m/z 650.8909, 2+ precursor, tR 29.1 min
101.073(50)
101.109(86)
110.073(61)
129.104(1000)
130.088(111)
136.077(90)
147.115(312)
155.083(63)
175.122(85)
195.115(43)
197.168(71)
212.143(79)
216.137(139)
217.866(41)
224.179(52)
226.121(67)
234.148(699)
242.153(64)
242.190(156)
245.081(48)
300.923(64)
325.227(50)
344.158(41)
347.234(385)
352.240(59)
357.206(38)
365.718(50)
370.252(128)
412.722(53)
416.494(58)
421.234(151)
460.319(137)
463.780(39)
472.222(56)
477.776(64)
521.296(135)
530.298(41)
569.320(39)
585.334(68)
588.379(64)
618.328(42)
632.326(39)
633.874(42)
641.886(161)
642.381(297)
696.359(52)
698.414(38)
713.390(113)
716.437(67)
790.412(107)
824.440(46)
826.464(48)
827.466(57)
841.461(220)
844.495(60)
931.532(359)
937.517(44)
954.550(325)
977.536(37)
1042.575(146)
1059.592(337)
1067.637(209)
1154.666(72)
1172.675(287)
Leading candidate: KLQSQQQILSK
Probability: 99%
Competing matches: n/a
Modifications: none; Monoisotopic mass: 1299.7510 Da; Precursor mass error: +12.4 ppm; Bonds covered: 10 of 10; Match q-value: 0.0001; Source protein: Uncharacterized protein (C122C_0292, A0A9Q3XSN0); Protein's organism: Leuconostoc gasicomitatum; Neutral mass: 1299.767 Da
Fragment matches: [(101.07, "Imm-Q"), (101.11, "a1"), (129.10, "y1-18"), (130.09, "y1-17"), (147.12, "y1"), (216.14, "y2-18"), (224.18, "b2-18"), (234.15, "y2"), (242.15, "internal LQ"), (242.19, "b2"), (344.16, "internal QSQ"), (347.23, "y3"), (352.24, "b3-18"), (357.21, "b6^2"), (370.25, "b3"), (412.72, "b7-17^2"), (421.23, "b7^2"), (460.32, "y4"), (472.22, "internal QSQQ"), (477.78, "b8^2"), (521.30, "y9-18^2"), (530.30, "y9^2"), (569.32, "b10-17^2"), (585.33, "b5"), (588.38, "y5"), (641.89, "p-18^2"), (642.38, "p-17^2"), (716.44, "y6"), (824.44, "b7-17"), (827.47, "y7-17"), (841.46, "b7"), (844.50, "y7"), (931.53, "y8"), (937.52, "b8-17"), (954.55, "b8"), (1042.58, "y9-17"), (1059.59, "y9"), (1067.64, "b9"), (1154.67, "b10"), (1172.68, "y10")]

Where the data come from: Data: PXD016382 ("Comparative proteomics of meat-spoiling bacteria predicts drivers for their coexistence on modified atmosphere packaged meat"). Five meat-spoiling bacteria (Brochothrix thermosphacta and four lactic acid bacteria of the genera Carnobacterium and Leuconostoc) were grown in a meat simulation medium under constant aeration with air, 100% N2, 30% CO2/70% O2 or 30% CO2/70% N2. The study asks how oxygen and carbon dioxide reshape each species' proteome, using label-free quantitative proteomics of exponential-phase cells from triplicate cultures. Conditions of this sample: material: bacterial cells; medium: meat simulation medium; time: exponential growth phase. The proteins had been digested by trypsin. Run on Q Exactive HF-X, fragmented with HCD.